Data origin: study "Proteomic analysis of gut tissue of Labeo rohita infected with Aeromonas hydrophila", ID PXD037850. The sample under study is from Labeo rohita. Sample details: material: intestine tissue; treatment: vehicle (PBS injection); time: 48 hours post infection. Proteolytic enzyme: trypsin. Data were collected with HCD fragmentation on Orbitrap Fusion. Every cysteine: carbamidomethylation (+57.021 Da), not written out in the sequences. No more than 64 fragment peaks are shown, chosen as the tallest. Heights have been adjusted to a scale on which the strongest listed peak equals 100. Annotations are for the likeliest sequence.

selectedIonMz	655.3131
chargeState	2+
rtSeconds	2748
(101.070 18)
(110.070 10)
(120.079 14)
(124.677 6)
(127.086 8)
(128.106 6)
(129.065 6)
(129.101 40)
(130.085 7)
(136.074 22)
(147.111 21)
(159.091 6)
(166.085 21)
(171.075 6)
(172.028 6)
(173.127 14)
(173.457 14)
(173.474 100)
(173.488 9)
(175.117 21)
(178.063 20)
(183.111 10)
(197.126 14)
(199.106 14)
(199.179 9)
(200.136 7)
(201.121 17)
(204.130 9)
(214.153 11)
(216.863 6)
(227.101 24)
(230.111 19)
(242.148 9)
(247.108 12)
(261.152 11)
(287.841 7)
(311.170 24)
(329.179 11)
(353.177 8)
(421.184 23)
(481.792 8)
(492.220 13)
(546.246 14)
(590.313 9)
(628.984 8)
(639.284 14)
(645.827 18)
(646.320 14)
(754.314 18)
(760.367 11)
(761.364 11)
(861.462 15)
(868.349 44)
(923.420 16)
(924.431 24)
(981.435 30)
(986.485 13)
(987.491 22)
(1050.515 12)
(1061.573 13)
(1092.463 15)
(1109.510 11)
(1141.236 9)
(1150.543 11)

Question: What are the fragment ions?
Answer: {"y1": 147.11, "y2": 204.13, "y3": 261.15, "y4": 421.18, "y5": 492.22, "y6": 639.28, "y7": 754.31, "y8": 868.35, "y9": 981.44, "y10": 1109.51, "b2": 201.12, "b3": 329.18, "y1-H2O": 129.10, "y1-NH3": 130.09, "y10-NH3": 1092.46, "y10-H2O 2+": 546.25, "b2-H2O": 183.11, "b3-H2O": 311.17, "a2": 173.13, "Q immonium": 101.07, "F immonium": 120.08}

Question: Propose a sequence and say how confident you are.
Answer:
1) VTQINDFACGGK - secure